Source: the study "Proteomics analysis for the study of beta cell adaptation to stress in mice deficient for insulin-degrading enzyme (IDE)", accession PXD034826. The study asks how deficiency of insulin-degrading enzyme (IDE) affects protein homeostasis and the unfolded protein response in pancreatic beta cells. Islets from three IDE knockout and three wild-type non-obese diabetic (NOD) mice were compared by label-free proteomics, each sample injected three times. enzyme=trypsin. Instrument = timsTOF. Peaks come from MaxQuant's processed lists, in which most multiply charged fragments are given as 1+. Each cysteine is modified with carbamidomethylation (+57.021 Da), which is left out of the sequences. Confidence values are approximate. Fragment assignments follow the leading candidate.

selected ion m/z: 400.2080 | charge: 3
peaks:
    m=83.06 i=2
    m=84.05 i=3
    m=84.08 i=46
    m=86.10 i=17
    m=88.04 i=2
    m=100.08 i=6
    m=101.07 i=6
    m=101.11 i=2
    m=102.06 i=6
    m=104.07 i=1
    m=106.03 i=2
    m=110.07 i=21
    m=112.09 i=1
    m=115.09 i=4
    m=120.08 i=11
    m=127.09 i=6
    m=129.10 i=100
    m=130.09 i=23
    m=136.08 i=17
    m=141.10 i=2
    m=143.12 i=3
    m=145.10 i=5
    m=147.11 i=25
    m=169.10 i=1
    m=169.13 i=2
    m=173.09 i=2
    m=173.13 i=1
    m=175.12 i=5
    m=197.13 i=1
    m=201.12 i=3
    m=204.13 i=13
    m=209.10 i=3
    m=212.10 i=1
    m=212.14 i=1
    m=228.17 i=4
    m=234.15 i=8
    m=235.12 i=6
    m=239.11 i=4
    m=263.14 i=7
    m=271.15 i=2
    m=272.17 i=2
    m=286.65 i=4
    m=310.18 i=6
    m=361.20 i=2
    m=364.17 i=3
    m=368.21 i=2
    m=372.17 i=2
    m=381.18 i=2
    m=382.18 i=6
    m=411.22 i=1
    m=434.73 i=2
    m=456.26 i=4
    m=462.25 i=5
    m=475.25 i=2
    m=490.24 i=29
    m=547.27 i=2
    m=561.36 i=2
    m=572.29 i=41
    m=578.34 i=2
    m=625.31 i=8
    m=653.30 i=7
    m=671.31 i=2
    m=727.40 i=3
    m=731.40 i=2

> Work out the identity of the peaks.
147.11 (y1 +K), 204.13 (y2 +G), 547.27 (y5 +VED), 731.40 (y7 +AL), 434.73 (y8^2+ +H), 173.09 (b2 +AT), 129.10 (y1-H2O), 130.09 (y1-NH3), 212.10 (b3-H2O), 145.10 (a2), 84.05 (imm. E-H2O), 84.08 (imm. K-NH3), 86.10 (imm. L/I), 88.04 (imm. D), 101.11 (imm. K), 102.06 (imm. E), 110.07 (imm. H)

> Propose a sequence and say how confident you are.
ATGTHALVEDGK (0.99)

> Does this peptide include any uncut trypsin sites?
None.

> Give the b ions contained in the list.
b2.